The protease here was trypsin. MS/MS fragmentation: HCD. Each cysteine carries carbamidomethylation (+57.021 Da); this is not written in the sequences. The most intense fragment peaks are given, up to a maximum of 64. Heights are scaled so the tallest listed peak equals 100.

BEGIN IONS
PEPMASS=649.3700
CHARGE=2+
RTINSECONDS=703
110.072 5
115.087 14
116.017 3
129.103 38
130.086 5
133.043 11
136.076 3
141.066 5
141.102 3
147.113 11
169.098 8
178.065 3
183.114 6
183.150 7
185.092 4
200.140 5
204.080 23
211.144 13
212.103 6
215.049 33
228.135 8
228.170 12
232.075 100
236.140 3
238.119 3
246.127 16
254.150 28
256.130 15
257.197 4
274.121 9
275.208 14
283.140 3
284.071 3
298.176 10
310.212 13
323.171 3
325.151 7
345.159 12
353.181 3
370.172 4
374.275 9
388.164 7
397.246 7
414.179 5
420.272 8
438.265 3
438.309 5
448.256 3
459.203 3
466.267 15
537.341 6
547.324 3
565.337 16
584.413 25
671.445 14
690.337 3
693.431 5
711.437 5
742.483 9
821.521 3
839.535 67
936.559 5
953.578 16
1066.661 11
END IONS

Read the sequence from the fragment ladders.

Precursor record: m/z 649.3700 | charge 2+ | neutral mass 1296.725 Da.

y ladder as read from the C-terminus, with water plus a proton (19.018) as the base:
y1 147.113: +128.095 = K
y2 275.208: +128.095 = K
y3 374.275: +99.067 = V
y5 584.413: +210.138 = possibly L/I + P (order not shown)
y6 671.445: +87.032 = S
y7 742.483: +71.038 = A
y8 839.535: +97.052 = P
y9 953.578: +114.043 = N
y10 1066.661: +113.083 = L/I
Delta (MH+ - last y): 231.07 = possibly A + C(+57.02) (order not shown)

From a start of one proton (1.007), the b ions read from the N-terminal end:
b2 232.075: +231.068 = possibly A + C(+57.02) (order not shown)
b3 345.159: +113.084 = L/I
b4 459.203: +114.044 = N

From these steps alone: [231.068 Da]LNPAS[210.138 Da]VKK. Read L as L or I.

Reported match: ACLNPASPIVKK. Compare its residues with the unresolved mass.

AC[Carbamidomethyl] accounts for the 231.068 gap (calc. 231.068).
PI accounts for the 210.138 gap (calc. 210.137).
Its calculated mass is 1296.722 Da, and the precursor gives 1296.725.

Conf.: 0.99
Explained peaks:
mz,ion
147.11,y1
275.21,y2
374.28,y3
584.41,y5
671.45,y6
742.48,y7
839.54,y8
420.27,y8++
953.58,y9
1066.66,y10
232.08,b2
345.16,b3
459.20,b4
129.10,y1-H2O
130.09,y1-NH3
257.20,y2-H2O
821.52,y8-H2O
936.56,y9-NH3
204.08,a2
141.10,int PA-CO
169.10,int PA
183.15,int PI-CO
185.09,int SP
200.14,int LN-CO
211.14,int PI
212.10,int NP
228.14,int LN
228.17,int VK
238.12,int PAS-H2O
246.13,int CL-CO
256.13,int PAS
274.12,int CL
283.14,int NPA
298.18,int SPI
310.21,int PIV
353.18,int PASP
370.17,int NPAS
388.16,int CLN
397.25,int SPIV
438.31,int PIVK
466.27,int PASPI
565.34,int PASPIV
133.04,imm(C(cam))